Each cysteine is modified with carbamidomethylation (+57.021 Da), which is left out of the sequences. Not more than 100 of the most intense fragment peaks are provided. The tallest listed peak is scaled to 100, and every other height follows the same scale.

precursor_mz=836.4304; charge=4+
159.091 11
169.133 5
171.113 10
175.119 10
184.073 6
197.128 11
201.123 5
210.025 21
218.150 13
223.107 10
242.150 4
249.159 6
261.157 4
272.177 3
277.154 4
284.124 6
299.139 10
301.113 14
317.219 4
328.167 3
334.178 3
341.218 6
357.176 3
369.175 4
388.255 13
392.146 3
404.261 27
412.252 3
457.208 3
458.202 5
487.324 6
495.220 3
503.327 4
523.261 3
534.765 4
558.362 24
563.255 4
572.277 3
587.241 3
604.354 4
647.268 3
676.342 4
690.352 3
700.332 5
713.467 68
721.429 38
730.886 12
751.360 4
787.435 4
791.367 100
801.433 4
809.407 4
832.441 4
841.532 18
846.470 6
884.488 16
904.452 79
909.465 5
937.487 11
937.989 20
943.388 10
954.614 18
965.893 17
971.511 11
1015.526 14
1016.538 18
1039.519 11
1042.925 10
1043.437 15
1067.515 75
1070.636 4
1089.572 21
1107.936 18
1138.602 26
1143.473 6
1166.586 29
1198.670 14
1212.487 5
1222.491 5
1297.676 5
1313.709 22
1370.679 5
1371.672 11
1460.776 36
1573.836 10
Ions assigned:
175.12	y1 +R
404.26	y3 +TK
503.33	y4 +V
713.47	y6 +PL
841.53	y7 +Q
954.61	y8 +I
1198.67	y10 +ED
1313.71	y11 +D
1460.78	y12 +F
730.89	y12++
787.44	y13++ +I
937.49	y16++ +GNE
1015.53	y18++ +GV
1138.60	y20++ +VF
563.26	b4
676.34	b5 +L
791.37	b6 +D
904.45	b7 +I
1067.52	b8 +Y
1166.59	b9 +V
1370.68	b11 +FG
1039.52	a8
201.12	int VT
242.15	int IQ
249.16	int YL-CO
277.15	int YL
301.11	int GNE
357.18	int NEI
392.15	int FDE
937.99	y16++ iso1
Proposed peptide: RDQYLDIYVFGVGNEIFDEDIQPLVTKR
Probability correct: 99%
Modifications: none
Chemical formula: C152H232N38O47
Monoisotopic mass: 3341.6932 Da
Mass error: -0.2 ppm
Explained intensity: 59%
Cleavages seen: 19 of 27
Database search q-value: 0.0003
Neutral mass: 3341.692 Da
Residues the ladder does not order: R1-Y4, G13-E15, E19-D20, P23-L24, T26-K27

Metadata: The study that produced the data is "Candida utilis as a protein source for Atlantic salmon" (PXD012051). Taxon: Salmo salar. Recorded for this sample: material: blood plasma. Enzymatic digestion was performed using trypsin. Data acquired on Q Exactive.